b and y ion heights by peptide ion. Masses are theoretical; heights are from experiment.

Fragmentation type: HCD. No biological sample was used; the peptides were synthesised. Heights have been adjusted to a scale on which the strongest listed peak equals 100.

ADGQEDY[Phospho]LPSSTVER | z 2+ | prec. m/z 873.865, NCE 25
175.119(5) "y1+"
187.071(2) "b2+"
304.162(5) "y2+"
372.151(7) "b4+"
403.230(2) "y3+"
501.194(8) "b5+"
504.278(5) "y4+"
591.310(2) "y5+"
616.221(2) "b6+"
678.342(7) "y6+"
752.322(2) "y12++"
775.394(100) "y7+"
780.833(3) "y13++"
859.251(8) "b7+"
888.479(24) "y8+"
972.335(20) "b8+"
1131.508(10) "y9+"
1246.535(24) "y10+"
1375.578(6) "y11+"

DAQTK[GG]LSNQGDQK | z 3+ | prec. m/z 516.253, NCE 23
147.113(3) "y1+"
187.071(36) "b2+"
275.171(16) "y2+"
288.143(3) "y5++"
315.130(16) "b3+"
329.661(2) "b5++"
345.164(7) "y6++"
386.203(3) "b6++"
388.680(14) "y7++"
390.198(2) "y3+"
416.178(10) "b4+"
429.719(4) "b7++"
445.222(21) "y8++"
447.220(33) "y4+"
486.741(4) "b8++"
550.770(4) "b9++"
566.291(28) "y9++"
575.278(17) "y5+"
616.815(100) "y10++"
636.794(2) "b11++"
658.315(10) "b5+"
680.844(50) "y11++"
689.321(21) "y6+"
700.824(1) "b12++"
716.363(2) "y12++"
771.400(8) "b6+"
776.353(24) "y7+"
858.432(4) "b7+"
889.437(10) "y8+"

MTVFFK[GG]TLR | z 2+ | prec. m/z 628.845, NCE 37
175.119(16) "y1+"
233.095(22) "b2+"
288.203(5) "y2+"
316.198(1) "y4++"
332.164(4) "b3+"
389.251(15) "y3+"
389.732(4) "y5++"
463.266(4) "y6++"
479.232(1) "b4+"
631.389(29) "y4+"
778.457(64) "y5+"
925.525(100) "y6+"
1024.594(42) "y7+"
1125.641(17) "y8+"

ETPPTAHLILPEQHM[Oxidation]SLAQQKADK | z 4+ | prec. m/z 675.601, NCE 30
147.113(6) "y1+"
231.098(12) "b2+"
262.140(2) "y2+"
333.177(10) "y3+"
394.717(2) "y7++"
461.272(6) "y4+"
494.775(1) "y9++"
542.935(22) "y14+++"
568.292(6) "y10++"
580.630(9) "y15+++"
589.330(3) "y5+"
618.324(68) "y16+++"
636.822(11) "y11++"
700.851(10) "y12++"
701.705(4) "y18+++"
717.389(6) "y6+"
759.067(4) "y20+++"
765.372(3) "y13++"
782.910(4) "b14++"
788.426(11) "y7+"
791.418(46) "y21+++"
813.899(100) "y14++"
823.769(93) "y22+++"
870.441(26) "y15++"
901.510(2) "y8+"
926.983(13) "y16++"
983.525(10) "y17++"
988.542(11) "y9+"
1135.578(2) "y10+"